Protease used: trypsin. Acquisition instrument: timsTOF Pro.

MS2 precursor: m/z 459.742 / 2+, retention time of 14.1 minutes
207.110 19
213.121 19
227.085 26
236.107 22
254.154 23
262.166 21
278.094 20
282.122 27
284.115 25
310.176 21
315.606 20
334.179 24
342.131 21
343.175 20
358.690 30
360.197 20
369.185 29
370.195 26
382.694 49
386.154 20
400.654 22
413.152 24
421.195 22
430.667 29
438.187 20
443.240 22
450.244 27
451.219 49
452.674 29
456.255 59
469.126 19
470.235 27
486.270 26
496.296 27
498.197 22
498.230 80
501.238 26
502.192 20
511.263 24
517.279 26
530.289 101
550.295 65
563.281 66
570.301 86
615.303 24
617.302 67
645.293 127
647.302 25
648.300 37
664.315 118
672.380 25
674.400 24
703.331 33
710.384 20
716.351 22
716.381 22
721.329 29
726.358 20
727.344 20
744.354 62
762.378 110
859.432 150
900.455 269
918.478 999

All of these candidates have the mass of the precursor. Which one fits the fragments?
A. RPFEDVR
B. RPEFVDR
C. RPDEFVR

Select C (RPDEFVR).

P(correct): 0.98
Assignments: 254.15 b2 | 369.19 b3 | 451.22 prec-NH3^2 | 470.24 a4 | 498.23 b4 | 550.30 y4 | 617.30 a5 | 645.29 b5 | 647.30 y5-H2O | 648.30 y5-NH3 | 726.36 b6-H2O | 727.34 b6-NH3 | 744.35 b6 | 762.38 y6 | 918.48 prec